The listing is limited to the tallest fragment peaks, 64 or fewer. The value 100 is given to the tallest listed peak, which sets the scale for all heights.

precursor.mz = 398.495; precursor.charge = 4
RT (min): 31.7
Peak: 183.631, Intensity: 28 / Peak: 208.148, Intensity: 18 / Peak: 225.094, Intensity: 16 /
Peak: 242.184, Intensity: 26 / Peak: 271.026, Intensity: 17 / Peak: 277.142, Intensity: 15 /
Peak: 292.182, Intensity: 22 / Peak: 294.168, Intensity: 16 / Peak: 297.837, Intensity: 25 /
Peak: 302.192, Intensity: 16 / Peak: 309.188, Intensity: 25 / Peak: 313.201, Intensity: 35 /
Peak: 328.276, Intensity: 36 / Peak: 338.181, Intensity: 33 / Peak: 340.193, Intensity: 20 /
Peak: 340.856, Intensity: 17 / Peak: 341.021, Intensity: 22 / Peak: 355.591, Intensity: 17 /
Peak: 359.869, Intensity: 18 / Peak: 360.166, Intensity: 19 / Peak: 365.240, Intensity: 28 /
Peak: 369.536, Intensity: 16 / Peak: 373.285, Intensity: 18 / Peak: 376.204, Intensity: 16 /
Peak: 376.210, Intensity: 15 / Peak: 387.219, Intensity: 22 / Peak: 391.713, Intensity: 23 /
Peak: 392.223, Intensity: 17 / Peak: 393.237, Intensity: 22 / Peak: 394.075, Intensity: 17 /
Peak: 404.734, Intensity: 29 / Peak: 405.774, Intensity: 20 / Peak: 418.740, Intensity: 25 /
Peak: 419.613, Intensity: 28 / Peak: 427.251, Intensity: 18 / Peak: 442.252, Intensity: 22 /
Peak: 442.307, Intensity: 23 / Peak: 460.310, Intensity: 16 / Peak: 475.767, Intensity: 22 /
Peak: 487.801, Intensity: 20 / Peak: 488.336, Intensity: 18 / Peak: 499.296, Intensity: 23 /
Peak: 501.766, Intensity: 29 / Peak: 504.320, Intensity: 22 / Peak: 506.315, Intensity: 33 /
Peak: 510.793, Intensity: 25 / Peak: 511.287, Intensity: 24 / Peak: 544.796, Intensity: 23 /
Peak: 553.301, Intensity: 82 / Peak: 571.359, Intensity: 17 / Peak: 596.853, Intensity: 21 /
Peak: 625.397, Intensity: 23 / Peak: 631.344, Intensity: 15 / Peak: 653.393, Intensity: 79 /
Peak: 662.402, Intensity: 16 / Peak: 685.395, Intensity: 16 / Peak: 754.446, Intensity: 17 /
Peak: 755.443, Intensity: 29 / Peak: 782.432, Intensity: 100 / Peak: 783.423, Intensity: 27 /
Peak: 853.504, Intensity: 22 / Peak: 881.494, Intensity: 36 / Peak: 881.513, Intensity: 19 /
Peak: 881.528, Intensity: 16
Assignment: HRVLFEVHSLKLL
Match confidence: firm
Chemical formula: C75H123N21O17
Explained intensity: 38%
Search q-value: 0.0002
Protein: Nuclear receptor-binding protein 2 (Nrbp2, Q91V36)
Protein positions: 301-313
Protein's organism: Mus musculus
Neutral mass: 1589.951 Da
Fragment ions: 277.14 is b2-NH3, 294.17 is b2, 338.18 is internal HSL, 340.19 is b8^3+, 365.24 is a3, 373.29 is y3, 376.21 is b3-NH3, 391.71 is b6^2+, 393.24 is b3, 442.31 is internal SLKL, 506.32 is b4, 544.80 is b9-NH3^2+, 553.30 is b9^2+, 625.40 is a5, 653.39 is b5, 782.43 is b6, 853.50 is a7, 881.49 is b7

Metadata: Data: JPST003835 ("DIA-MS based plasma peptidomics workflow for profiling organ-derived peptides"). Source species: Mus musculus. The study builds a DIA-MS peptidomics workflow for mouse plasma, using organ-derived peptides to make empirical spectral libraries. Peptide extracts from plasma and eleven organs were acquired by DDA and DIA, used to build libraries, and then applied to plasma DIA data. Prep note: protease digestion skipped. Mass spectrometer: timsTOF HT.